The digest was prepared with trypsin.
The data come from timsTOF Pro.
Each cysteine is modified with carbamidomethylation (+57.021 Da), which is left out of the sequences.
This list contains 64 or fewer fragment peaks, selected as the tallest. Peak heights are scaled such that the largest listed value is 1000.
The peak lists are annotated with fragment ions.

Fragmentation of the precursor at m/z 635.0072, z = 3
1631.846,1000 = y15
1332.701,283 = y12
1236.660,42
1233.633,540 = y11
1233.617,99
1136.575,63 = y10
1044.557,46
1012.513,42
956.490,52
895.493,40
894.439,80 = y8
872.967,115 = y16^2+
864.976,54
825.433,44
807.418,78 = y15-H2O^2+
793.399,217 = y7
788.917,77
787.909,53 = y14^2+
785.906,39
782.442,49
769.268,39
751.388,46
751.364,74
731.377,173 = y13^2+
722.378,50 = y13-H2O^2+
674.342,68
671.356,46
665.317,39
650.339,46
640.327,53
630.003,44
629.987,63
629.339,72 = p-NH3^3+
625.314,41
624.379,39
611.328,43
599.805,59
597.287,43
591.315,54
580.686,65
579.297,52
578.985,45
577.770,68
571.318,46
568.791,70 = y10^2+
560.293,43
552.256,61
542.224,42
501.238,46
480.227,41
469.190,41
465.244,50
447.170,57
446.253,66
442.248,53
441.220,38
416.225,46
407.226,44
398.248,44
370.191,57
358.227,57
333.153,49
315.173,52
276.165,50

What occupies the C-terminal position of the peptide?
Lysine [K].

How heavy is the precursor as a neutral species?
Computed: 1902.000 Da. Method: (m/z − 1.00728) × 3.

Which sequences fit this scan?
GTIGIEVPNKTPTMVSMK
Posterior probability: 99%

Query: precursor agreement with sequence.
Taking 635.0058 as the calculated m/z, the error equals +2.3 ppm.